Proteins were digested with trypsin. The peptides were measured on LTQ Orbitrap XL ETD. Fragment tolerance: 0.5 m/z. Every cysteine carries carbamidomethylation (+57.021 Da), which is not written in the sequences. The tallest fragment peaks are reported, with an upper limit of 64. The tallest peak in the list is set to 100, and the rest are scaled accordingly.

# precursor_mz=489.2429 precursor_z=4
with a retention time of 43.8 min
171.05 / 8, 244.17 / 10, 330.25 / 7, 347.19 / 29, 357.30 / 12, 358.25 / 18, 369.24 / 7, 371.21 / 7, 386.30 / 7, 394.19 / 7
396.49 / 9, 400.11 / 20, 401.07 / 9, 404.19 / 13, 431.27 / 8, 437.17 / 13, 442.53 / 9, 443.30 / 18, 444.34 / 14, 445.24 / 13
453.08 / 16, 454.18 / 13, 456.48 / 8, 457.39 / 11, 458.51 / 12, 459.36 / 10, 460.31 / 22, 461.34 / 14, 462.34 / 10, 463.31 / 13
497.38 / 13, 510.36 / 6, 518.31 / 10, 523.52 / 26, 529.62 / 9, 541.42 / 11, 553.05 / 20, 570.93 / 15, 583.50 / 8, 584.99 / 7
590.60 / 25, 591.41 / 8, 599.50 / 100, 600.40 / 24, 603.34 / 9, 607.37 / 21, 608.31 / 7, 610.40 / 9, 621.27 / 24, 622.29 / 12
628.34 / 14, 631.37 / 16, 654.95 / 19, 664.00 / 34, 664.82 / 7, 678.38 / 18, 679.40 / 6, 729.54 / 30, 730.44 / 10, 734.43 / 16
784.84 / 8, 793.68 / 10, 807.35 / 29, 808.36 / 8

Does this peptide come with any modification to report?
No reportable modification.

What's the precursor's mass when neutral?
Take the m/z, subtract 1.00728, multiply what remains by 4, and you get 1952.942 Da.

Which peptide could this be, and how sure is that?
SPIAQMEGGVHSLHSFEK - 99%

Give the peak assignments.
510.36: y_4; 570.93: y_10++; 599.50: y_11++; 664.00: y_12++; 729.54: y_13++; 793.68: y_14++; 369.24: b_4; 497.38: b_5; 628.34: b_6; 610.40: b_6-H2O

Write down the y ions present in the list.
y4, y10, y11, y12, y13 and y14.

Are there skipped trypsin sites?
None.